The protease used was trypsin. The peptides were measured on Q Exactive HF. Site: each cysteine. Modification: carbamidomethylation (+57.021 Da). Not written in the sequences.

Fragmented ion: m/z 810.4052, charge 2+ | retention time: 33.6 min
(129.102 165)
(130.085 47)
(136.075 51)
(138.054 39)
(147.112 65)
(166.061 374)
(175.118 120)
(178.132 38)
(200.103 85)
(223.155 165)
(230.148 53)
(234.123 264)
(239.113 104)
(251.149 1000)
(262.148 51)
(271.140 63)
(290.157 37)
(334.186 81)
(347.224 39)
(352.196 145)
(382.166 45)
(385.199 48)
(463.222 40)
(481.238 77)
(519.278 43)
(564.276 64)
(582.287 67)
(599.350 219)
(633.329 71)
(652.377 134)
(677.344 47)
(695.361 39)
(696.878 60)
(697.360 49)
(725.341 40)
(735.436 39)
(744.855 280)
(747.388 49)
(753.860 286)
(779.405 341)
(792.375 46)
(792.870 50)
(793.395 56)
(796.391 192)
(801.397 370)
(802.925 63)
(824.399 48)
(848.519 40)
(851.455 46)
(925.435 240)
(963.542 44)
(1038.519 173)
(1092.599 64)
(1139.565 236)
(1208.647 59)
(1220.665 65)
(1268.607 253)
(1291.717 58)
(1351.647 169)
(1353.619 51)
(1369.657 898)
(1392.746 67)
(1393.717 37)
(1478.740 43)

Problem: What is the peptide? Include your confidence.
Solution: IHTETLEYNSAVSR (very high)

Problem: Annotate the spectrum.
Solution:
b2 251.15
y12 1369.66
precursor-H2O^2 801.40
y13^2 753.86
y13-H2O^2 744.86
y11 1268.61
y8 925.44
y10 1139.57
y7 796.39
y9 1038.52
y12-H2O 1351.65
a2 223.16
b3 352.20
y1 175.12
internal-HT 239.11
b3-H2O 334.19
b4 481.24
y6 633.33
b5 582.29
b5-H2O 564.28
y2 262.15
imm Y 136.08
y8^2 463.22

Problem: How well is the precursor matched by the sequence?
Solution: Referenced to the computed m/z of 810.4048, the error is +0.5 ppm.

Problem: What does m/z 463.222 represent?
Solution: m/z 463.222 is assigned as y8^2, that is, the last 8 residues (EYNSAVSR), charge 2+.